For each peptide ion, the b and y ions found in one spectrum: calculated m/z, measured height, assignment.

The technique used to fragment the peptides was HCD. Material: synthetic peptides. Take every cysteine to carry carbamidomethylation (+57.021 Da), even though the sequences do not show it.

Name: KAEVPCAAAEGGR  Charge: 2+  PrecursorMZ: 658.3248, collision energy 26
175.119 1 y1
200.139 5 b2
289.162 4 y3
329.182 6 b3
418.204 1 y4
428.250 40 b4
444.703 8 y9++
489.242 1 y5
494.237 2 y10++
525.303 1 b5
558.759 1 y11++
560.279 2 y6
594.277 1 y12++
631.316 2 y7
685.334 1 b6
756.371 1 b7
791.346 3 y8
827.408 1 b8
888.399 100 y9
898.445 1 b9
987.468 9 y10
1027.488 3 b10
1084.509 1 b11
1116.510 10 y11
1141.531 1 b12
1187.547 12 y12

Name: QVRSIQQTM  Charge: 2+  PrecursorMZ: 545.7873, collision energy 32
150.058 100 y1
228.134 23 b2
251.106 55 y2
584.352 42 b5
712.410 86 b6
840.469 57 b7
863.440 23 y7

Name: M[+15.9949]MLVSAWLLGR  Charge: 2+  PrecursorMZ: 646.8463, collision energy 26
175.119 3 y1
232.140 16 y2
279.083 63 b2
345.224 13 y3
392.167 66 b3
458.309 14 y4
491.236 27 b4
507.808 1 y9++
578.268 4 b5
644.388 22 y5
649.305 4 b6
715.425 18 y6
802.457 100 y7
835.384 4 b7
901.525 65 y8
948.468 4 b8
1014.609 73 y9
1061.552 3 b9
1145.650 1 y10

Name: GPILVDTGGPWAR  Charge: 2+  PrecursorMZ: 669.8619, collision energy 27
155.081 37 b2
175.119 4 y1
246.156 4 y2
268.166 65 b3
381.250 39 b4
432.235 1 y3
479.741 1 y9++
480.318 26 b5
529.288 7 y4
536.283 2 y10++
586.310 14 y5
592.825 1 y11++
595.345 6 b6
641.351 3 y12++
643.331 30 y6
696.393 4 b7
744.379 33 y7
753.414 2 b8
810.436 2 b9
859.406 100 y8
907.488 1 b10
958.474 83 y9
1071.558 44 y10
1093.568 1 b11
1164.605 1 b12
1184.642 7 y11

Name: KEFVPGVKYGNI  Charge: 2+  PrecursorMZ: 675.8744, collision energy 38
132.102 9 y1
246.145 7 y2
258.145 60 b2
303.166 3 y3
405.213 38 b3
424.237 6 y8++
466.230 9 y4
504.282 34 b4
594.325 54 y5
610.327 3 b11++
658.356 5 b6
693.393 10 y6
750.414 14 y7
757.424 6 b7
847.467 100 y8
946.536 7 y9
1105.604 2 b10

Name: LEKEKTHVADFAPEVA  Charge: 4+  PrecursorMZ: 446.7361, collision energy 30
189.123 12 y2
243.134 6 b2
371.229 2 b3
384.540 1 b10+++
433.563 2 b11+++
433.740 1 b7++
457.242 3 b12+++
483.274 1 b8++
489.593 1 b13+++
500.271 2 b4
518.793 3 b9++
576.306 17 b10++
628.366 1 b5
642.833 1 y12++
649.841 46 b11++
685.359 100 b12++
729.414 1 b6
733.886 1 b13++
798.407 5 b14++
965.541 2 b8
1298.674 1 b11
1369.711 3 b12

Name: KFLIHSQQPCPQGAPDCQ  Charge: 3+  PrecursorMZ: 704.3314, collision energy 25
147.076 31 y1
307.107 17 y2
389.255 1 b3
422.134 2 y3
491.777 7 b8++
502.339 3 b4
519.187 63 y4
540.303 1 b9++
590.224 3 y5
620.319 16 b10++
639.398 2 b5
647.245 5 y6
668.845 2 b11++
732.874 18 b12++
761.385 16 b13++
796.904 100 b14++
845.430 3 b15++
872.357 7 y8
902.944 18 b16++
982.547 10 b8
982.959 20 b17++
1129.440 3 y10
1239.630 3 b10